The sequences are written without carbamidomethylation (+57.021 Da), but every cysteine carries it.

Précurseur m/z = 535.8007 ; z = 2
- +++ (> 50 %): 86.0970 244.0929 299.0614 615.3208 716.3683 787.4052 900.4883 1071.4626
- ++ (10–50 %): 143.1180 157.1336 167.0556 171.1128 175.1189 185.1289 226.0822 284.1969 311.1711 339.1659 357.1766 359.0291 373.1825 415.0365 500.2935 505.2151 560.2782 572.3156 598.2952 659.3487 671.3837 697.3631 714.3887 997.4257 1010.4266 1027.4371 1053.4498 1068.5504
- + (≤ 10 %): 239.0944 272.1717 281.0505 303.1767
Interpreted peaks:
- 86.0970: immonium L/I
- 143.1180: a2
- 171.1128: b2
- 175.1189: y1
- 284.1969: b3
- 303.1767: y2
- 339.1659: int. VQE-H2O
- 357.1766: int. VQE
- 560.2782: y4
- 659.3487: y5
- 716.3683: y6
- 787.4052: y7
- 900.4883: y8
Assignment: AVLAGVQEQR
Confidence in the match: 0.95
Close rivals: nothing close
Modified residues: none | Molecular formula: C45H79N15O15 | Calculated monoisotopic mass: 1069.5880 Da | Share of listed intensity explained: 41% | Backbone bonds with an ion: 7 of 9

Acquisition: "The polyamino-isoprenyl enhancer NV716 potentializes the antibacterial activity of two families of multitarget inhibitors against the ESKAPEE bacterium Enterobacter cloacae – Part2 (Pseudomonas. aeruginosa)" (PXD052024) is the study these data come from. Organism of origin: Pseudomonas aeruginosa BWHPSA046. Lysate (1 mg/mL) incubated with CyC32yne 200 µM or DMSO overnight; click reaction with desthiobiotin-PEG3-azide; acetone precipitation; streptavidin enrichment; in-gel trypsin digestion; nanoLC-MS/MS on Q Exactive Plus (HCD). Experimental condition: strain: PAO1; material: total cell lysate; extract: streptavidin enrichment of desthiobiotin-clicked proteins. Digestion of the proteins employed trypsin. Source instrument: Q Exactive Plus. Peaks come from MaxQuant's processed lists, in which most multiply charged fragments are given as 1+.